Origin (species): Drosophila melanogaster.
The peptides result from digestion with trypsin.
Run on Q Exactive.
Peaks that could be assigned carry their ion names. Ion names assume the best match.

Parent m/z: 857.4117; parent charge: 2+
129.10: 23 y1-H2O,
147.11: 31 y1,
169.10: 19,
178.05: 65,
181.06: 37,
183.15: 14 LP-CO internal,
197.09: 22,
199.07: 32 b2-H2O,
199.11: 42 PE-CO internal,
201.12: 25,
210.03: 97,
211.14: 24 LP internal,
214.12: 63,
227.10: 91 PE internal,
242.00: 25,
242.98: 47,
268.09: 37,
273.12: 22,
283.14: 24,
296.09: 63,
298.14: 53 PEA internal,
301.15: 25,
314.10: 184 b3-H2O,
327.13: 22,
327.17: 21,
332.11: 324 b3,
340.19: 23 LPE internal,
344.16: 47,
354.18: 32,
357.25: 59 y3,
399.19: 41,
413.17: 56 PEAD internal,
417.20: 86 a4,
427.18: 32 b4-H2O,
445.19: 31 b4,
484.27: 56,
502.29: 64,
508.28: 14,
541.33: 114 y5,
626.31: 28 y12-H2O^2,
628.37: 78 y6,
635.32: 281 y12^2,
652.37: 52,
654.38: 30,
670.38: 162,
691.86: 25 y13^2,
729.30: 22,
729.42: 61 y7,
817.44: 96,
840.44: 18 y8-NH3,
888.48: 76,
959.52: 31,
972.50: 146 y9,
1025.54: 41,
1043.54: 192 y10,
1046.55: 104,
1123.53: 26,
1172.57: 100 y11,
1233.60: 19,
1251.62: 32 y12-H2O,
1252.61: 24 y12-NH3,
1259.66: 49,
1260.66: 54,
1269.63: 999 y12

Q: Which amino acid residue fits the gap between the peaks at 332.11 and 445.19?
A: Between the peaks lies a gap of 113.08, matching leucine or isoleucine (L/I), for which the residue mass is 113.08.

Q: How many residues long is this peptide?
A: Residue count: 16.

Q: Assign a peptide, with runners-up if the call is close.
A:
- ESDLPEADQTSPSPIK (prob. 99%)

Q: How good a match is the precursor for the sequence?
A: m/z calculated: 857.4125. Resulting error: -0.9 ppm.